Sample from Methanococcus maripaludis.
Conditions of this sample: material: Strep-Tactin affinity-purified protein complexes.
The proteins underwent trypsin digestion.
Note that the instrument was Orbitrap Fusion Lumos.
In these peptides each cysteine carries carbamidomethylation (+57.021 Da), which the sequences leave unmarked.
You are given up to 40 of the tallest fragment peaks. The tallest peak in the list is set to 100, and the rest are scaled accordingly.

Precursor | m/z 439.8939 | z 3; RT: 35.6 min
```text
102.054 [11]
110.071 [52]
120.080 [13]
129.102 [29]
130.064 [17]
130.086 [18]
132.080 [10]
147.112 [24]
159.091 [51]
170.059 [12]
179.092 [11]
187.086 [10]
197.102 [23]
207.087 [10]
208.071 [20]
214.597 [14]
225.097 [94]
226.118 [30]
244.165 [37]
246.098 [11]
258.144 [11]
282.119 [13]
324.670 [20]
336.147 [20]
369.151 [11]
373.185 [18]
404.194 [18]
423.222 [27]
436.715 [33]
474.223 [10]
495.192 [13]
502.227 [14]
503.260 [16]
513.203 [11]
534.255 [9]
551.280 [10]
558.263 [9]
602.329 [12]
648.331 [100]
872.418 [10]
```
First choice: TKDELEVVCPK [0.99]
Chemical formula: C56H96N14O20S | Precursor mass error: -3.6 ppm | Matched intensity: 20% | Bonds covered: 6 of 10 | Protein match: Hydrogenase maturation factor HypA (hypA, Q6M0H0) | Species: Methanococcus maripaludis | Stretches of unproven order: T1-E4, L5-E6
Peaks accounted for: 102.054 = imm(E), 129.102 = y1-H2O, 130.086 = y1-NH3, 147.112 = y1, 244.165 = y2, 404.194 = y3, 474.223 = b4, 503.260 = y4, 602.329 = y5